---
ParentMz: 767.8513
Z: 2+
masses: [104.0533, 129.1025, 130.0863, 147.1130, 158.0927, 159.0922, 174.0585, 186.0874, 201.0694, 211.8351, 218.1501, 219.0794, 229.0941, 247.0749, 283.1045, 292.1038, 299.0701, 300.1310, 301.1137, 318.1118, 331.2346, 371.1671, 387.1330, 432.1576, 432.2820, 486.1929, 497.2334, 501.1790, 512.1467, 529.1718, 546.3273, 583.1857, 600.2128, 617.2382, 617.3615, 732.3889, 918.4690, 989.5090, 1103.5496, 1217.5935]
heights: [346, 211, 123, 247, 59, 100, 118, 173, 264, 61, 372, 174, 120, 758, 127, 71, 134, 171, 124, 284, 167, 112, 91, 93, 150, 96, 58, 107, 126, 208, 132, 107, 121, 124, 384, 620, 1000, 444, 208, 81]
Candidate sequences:
#1 MDANNAWDANTLAK - high
Modifications: none
Theoretical neutral mass: 1533.6882 Da
Precursor error: -0.1 ppm
Share of listed intensity explained: 84%
Protein match: Uncharacterized ABC transporter ATP-binding protein YfmR (yfmR, O06476)
Species: Bacillus subtilis
Precursor neutral mass: 1533.688 Da
Peaks accounted for: imm. M 104.0533 | y(1)-18 129.1025 | y(1)-17 130.0863 | y(1) 147.1130 | int AN-28 158.0927 | imm. W 159.0922 | int AN 186.0874 | y(2) 218.1501 | a(2) 219.0794 | int NN 229.0941 | b(2) 247.0749 | int ANN 300.1310 | int DAN 301.1137 | b(3) 318.1118 | y(3) 331.2346 | int ANNA 371.1671 | b(4) 432.1576 | y(4) 432.2820 | b(5)-17 529.1718 | y(5) 546.3273 | b(6)-17 600.2128 | b(6) 617.2382 | y(6) 617.3615 | y(7) 732.3889 | y(8) 918.4690 | y(9) 989.5090 | y(10) 1103.5496 | y(11) 1217.5935

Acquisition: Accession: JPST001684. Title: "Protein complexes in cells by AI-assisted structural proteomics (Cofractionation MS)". Sample origin: Bacillus subtilis subsp. subtilis str. 168. Sample conditions: strain: 168. Peptides were produced with trypsin as the protease. MS used: Q Exactive.